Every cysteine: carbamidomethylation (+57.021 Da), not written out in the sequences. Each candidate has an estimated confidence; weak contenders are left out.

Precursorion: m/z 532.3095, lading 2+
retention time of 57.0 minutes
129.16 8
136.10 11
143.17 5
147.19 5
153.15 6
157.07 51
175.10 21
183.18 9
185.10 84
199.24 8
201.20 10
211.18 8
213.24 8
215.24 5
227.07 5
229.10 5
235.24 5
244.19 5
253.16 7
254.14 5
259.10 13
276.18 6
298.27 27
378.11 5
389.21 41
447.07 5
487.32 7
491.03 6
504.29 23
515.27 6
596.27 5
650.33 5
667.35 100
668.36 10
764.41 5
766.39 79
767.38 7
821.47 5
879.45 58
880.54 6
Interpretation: ALLVYDITR
Confidence: confident
PTMs: none; Calculated mass: 1062.6073 Da; Error: -2.7 ppm; Backbone bonds with an ion: 7 of 8; Measured neutral mass: 1062.604 Da
Interpreted peaks: y1 175.10, y2 276.18, y3 389.21, y4 504.29, y5 667.35, y6 766.39, y7 879.45, b2 185.10, b3 298.27, y2-NH3 259.10, y4-NH3 487.32, y5-NH3 650.33, a2 157.07, imm(Y) 136.10, y5 M+1 668.36, y6 M+1 767.38, y7 M+1 880.54

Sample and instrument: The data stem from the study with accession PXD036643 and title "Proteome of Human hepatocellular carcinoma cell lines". Species: Homo sapiens. Experimental condition: run type: fraction series; strain: HCCLM3; material: cultured cells; health: hepatocellular carcinoma; medium: DMEM with 10% fetal bovine serum; extract: whole-cell lysate tryptic peptides, high-pH reversed-phase fractionated; fraction: 5. Digested with trypsin. Acquired on Q Exactive HF with HCD. Fragment tolerance: 0.5 m/z.